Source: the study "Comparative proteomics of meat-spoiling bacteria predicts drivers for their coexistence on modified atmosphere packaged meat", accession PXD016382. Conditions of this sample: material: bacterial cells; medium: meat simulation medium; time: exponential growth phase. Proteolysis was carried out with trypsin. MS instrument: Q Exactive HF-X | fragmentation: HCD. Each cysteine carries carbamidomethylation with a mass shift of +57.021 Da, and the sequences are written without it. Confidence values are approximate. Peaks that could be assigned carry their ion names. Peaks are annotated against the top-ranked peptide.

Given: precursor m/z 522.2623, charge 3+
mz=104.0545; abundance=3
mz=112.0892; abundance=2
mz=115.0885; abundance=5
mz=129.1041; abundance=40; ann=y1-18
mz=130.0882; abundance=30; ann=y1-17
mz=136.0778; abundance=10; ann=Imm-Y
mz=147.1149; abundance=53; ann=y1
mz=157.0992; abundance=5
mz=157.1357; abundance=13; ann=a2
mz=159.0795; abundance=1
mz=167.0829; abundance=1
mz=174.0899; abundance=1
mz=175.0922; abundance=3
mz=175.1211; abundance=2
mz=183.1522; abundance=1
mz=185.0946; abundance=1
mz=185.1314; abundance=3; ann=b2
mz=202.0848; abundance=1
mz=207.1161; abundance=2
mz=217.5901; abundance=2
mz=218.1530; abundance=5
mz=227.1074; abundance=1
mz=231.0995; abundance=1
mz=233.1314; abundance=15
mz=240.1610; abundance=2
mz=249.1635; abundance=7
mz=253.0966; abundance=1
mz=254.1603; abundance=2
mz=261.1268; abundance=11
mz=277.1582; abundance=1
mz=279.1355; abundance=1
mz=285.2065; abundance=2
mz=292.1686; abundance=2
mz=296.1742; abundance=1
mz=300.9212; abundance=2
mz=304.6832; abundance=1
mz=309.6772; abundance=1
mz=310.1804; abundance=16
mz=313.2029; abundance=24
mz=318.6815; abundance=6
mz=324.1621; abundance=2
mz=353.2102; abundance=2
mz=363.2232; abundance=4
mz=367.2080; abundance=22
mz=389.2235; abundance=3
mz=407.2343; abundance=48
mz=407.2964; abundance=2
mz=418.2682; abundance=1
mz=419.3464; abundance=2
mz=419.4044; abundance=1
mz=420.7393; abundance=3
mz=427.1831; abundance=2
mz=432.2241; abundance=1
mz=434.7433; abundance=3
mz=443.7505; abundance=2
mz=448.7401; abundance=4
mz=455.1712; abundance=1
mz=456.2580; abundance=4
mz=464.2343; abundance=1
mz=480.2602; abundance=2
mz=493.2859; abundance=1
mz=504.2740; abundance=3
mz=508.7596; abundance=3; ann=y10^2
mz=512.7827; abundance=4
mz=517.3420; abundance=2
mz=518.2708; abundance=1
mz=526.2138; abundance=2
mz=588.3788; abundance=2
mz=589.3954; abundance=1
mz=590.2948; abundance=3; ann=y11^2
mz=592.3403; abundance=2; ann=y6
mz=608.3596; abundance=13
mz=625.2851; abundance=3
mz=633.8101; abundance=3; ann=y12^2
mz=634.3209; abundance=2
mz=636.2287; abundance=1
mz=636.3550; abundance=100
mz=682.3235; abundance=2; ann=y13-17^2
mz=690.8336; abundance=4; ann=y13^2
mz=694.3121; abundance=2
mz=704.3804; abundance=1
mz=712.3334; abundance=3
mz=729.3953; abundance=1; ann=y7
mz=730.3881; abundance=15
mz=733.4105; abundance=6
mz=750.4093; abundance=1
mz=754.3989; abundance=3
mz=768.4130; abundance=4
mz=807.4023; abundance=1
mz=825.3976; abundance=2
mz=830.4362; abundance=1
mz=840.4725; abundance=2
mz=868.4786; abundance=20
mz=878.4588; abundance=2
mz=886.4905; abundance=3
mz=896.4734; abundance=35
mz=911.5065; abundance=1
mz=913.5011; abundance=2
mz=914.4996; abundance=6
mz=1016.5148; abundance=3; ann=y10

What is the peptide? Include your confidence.
ALNSYGETHSTASVK
ID confidence: 0.90
Also possible: none in contention
Probable second peptide in the scan: GVRPPEPYK [z=2] - 157.0992 b2 | 310.1804 y2 | 313.2029 b3 | 407.2343 y3 | 636.3550 b6 | 730.3881 y6 | 733.4105 b7 | 886.4905 y7 | 896.4734 b8